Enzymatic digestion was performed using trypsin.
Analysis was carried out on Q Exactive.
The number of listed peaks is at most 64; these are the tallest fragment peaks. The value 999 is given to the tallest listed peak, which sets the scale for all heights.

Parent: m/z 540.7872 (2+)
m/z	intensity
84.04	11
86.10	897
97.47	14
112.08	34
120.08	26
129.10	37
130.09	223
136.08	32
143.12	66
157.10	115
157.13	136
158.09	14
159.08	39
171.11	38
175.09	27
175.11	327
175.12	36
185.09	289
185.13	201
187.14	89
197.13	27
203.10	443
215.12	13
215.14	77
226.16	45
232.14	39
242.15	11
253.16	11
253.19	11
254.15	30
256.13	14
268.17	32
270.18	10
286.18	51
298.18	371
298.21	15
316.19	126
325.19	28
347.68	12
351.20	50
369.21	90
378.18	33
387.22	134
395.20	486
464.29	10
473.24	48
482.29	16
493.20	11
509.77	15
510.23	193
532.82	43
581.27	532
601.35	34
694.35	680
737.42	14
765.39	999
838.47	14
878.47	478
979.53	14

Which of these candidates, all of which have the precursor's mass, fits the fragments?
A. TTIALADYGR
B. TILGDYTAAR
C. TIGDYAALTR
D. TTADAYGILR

Candidate A: TTIALADYGR.

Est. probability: 99%
Fragment assignments: 86.10 (imm L/I), 136.08 (imm Y), 157.13 (internal-IA-CO), 158.09 (y(1)-NH3), 175.11 (a(2)), 175.12 (y(1)), 185.09 (b(2)-H2O), 185.13 (internal-IA), 187.14 (internal-TI-CO), 197.13 (internal-TI-H2O), 203.10 (b(2)), 215.12 (y(2)-NH3), 215.14 (internal-TI), 232.14 (y(2)), 268.17 (internal-TIA-H2O), 286.18 (internal-TIA), 298.18 (b(3)-H2O), 298.21 (internal-IAL), 316.19 (b(3)), 347.68 (y(6)^2), 369.21 (b(4)-H2O), 378.18 (y(3)-NH3), 387.22 (b(4)), 395.20 (y(3)), 482.29 (b(5)-H2O), 493.20 (y(4)-NH3), 510.23 (y(4)), 581.27 (y(5)), 694.35 (y(6)), 765.39 (y(7)), 878.47 (y(8)), 979.53 (y(9))